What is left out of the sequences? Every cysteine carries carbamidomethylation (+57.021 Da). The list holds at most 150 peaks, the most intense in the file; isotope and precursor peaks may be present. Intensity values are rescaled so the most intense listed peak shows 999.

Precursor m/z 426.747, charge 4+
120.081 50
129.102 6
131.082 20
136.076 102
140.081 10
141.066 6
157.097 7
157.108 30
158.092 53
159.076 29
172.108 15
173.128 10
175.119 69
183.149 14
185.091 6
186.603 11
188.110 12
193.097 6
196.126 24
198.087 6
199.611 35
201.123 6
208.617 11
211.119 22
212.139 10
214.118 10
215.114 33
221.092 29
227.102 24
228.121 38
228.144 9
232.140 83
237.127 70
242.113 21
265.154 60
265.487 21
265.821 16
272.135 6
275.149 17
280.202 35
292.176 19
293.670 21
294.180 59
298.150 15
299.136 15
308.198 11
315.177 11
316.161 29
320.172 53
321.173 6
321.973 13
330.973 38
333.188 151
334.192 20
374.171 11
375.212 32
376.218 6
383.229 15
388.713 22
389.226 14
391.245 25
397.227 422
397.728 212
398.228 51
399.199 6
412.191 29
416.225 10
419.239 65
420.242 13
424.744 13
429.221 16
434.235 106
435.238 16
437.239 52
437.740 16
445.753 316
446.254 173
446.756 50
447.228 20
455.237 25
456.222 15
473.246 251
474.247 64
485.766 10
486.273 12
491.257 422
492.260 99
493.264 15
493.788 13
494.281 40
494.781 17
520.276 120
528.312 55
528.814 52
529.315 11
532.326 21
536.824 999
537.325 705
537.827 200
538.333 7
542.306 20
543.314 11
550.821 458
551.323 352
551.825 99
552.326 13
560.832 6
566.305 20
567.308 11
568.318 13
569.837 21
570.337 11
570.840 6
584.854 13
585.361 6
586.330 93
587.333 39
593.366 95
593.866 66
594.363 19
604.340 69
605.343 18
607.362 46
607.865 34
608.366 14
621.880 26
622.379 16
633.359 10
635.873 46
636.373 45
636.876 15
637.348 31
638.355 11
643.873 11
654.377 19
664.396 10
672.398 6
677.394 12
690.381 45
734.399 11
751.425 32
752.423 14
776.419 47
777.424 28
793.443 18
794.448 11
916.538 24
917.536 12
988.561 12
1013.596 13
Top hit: RYVFARPPLLGTTGR
Est. probability: 99%
PTMs: none; Elemental formula: C78H126N24O19; Backbone bonds with an ion: 13 of 14; Species: Mycobacterium tuberculosis; Precursor neutral mass: 1702.959 Da; Order not fixed by the main ion series: R1-Y2
Fragment assignments:
175.119: y1
232.140: y2
333.188: y3
434.235: y4
491.257: y5
604.340: y6
569.837: y11 2+
320.172: b2
419.239: b3
566.305: b4
637.348: b5
793.443: b6
397.227: b6 2+
265.154: b6 3+
445.753: b7 2+
494.281: b8 2+
550.821: b9 2+
607.362: b10 2+
635.873: b11 2+
157.108: y1-H2O
158.092: y1-NH3
215.114: y2-NH3
315.177: y3-H2O
316.161: y3-NH3
416.225: y4-H2O
208.617: y4-H2O 2+
473.246: y5-H2O
237.127: y5-H2O 2+
586.330: y6-H2O
293.670: y6-H2O 2+
560.832: y11-H2O 2+
776.419: b6-NH3
388.713: b6-NH3 2+
437.239: b7-NH3 2+
485.766: b8-NH3 2+
542.306: b9-NH3 2+
677.394: b12-H2O 2+
292.176: a2
391.245: a3
131.082: internal GT-CO
141.066: internal GT-H2O
159.076: internal GT
228.144: internal AR
308.198: internal PPL
375.212: internal FAR
120.081: imm F
136.076: imm Y
265.487: b6 3+ isotope
265.821: b6 3+ 2nd isotope
321.173: b2 isotope
334.192: y3 isotope
376.218: internal FAR isotope
397.728: b6 2+ isotope
398.228: b6 2+ 2nd isotope
420.242: b3 isotope
435.238: y4 isotope
437.740: b7-NH3 2+ isotope
446.254: b7 2+ isotope
446.756: b7 2+ 2nd isotope
474.247: y5-H2O isotope
486.273: b8-NH3 2+ isotope
492.260: y5 isotope
493.264: y5 2nd isotope
494.781: b8 2+ isotope
551.323: b9 2+ isotope
551.825: b9 2+ 2nd isotope
552.326: b9 2+ 3rd isotope
567.308: b4 isotope
570.337: y11 2+ isotope
570.840: y11 2+ 2nd isotope
587.333: y6-H2O isotope
605.343: y6 isotope
607.865: b10 2+ isotope
608.366: b10 2+ 2nd isotope
636.373: b11 2+ isotope
636.876: b11 2+ 2nd isotope
638.355: b5 isotope
777.424: b6-NH3 isotope
794.448: b6 isotope

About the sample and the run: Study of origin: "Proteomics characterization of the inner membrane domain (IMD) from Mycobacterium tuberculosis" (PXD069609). Species sampled: Mycobacterium tuberculosis TBR27. Membrane domains of Mycobacterium tuberculosis were separated by sucrose density gradient into the inner membrane domain (IMD) and the conventional plasma membrane-cell wall fraction (PM-CW). Proteomes were compared in biological triplicates. A separate IP experiment used PyrD-HA to purify IMD vesicles, with wild-type as negative control. Recorded for this sample: material: inner membrane domain fraction; medium: Middlebrook 7H9 with OADC. Enzymatic digestion was performed using trypsin. What were the spectra measured on? Q Exactive.